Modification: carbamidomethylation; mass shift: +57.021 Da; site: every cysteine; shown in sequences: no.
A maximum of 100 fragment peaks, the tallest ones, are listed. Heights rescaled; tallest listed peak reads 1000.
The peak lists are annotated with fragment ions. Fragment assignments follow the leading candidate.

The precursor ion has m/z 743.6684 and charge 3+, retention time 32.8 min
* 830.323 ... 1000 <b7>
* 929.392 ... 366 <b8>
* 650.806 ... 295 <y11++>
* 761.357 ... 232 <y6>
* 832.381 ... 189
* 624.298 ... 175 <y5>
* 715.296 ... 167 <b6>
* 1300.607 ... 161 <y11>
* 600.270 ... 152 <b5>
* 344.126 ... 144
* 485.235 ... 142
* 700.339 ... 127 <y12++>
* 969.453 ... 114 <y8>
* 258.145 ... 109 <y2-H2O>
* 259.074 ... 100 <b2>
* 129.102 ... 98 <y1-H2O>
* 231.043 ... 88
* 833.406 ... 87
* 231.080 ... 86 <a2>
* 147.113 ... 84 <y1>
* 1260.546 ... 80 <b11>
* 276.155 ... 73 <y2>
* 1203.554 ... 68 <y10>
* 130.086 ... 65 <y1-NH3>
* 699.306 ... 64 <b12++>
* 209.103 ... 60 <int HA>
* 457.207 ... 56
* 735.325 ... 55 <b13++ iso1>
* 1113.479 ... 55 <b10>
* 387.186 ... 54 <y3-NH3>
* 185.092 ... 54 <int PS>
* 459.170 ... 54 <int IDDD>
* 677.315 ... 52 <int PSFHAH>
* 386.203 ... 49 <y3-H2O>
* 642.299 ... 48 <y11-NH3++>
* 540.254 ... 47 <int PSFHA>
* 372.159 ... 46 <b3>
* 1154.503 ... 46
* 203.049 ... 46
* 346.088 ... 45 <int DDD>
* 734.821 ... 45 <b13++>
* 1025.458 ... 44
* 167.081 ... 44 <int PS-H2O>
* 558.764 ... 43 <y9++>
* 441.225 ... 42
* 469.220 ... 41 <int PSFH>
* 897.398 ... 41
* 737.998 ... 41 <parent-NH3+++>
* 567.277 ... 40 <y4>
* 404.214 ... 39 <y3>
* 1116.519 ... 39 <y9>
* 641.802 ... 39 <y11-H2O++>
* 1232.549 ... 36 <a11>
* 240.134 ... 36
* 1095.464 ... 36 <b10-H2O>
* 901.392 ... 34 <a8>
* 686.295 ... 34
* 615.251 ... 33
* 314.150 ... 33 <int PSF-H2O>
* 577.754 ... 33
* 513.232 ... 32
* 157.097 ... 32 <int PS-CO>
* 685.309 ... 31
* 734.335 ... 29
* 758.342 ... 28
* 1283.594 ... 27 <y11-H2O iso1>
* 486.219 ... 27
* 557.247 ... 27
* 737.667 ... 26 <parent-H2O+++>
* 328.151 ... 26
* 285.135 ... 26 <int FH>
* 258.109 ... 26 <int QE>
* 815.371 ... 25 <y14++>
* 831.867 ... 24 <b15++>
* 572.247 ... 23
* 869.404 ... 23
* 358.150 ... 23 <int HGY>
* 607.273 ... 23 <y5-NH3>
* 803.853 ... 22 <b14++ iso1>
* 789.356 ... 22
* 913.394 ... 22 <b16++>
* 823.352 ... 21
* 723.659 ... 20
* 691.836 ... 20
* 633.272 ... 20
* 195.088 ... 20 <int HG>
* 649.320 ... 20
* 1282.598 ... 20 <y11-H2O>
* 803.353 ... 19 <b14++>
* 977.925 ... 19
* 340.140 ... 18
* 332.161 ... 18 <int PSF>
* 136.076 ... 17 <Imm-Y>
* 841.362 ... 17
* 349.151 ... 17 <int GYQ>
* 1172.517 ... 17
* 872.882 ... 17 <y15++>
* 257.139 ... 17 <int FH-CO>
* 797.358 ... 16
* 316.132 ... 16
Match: M[+15.9949]E[-18.0106]IIDDDVPSFHAHGYQEK - fairly confident, 90%
Modified residues: oxidation on M1 and dehydration on E2 | Calculated monoisotopic mass: 2227.9844 Da | Error: -0.5 ppm | Share of listed intensity explained: 77% | Bonds covered: 17 of 18 | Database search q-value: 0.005 | Source protein: Beta-crystallin B2 (CRYBB2, P43320) | Protein's organism: Homo sapiens

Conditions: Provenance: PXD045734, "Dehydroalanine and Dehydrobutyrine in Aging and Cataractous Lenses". Source species: Homo sapiens. Experimental condition: material: lens fiber cells; extract: urea-insoluble fraction. Enzyme used for proteolysis: trypsin. Instrument: Q Exactive; fragmentation: HCD.